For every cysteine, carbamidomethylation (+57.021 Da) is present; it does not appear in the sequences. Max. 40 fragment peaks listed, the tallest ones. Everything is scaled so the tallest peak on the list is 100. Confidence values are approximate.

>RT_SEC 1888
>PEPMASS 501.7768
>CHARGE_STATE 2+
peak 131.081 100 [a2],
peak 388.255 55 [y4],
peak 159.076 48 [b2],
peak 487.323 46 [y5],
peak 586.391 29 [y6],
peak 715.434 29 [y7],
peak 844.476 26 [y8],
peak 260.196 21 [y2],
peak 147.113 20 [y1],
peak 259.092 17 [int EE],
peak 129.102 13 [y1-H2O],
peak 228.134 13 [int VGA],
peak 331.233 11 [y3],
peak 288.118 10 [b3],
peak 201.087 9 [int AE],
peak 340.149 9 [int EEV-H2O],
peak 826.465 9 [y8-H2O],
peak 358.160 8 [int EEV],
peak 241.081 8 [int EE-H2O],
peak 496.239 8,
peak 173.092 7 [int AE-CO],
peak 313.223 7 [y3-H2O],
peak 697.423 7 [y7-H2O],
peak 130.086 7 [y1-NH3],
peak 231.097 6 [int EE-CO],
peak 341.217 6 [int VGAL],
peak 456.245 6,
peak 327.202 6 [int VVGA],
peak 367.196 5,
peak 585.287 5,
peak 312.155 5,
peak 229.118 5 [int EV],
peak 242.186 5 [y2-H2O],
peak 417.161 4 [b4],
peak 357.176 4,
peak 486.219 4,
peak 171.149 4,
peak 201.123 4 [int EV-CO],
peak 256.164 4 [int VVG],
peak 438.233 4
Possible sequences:
1. SAEEVVGALK (99%)
Mods: none | Theoretical neutral mass: 1001.5393 Da | Precursor error: -0.3 ppm | Explained intensity: 92%

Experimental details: Enzyme: trypsin. These spectra were measured on Orbitrap Fusion.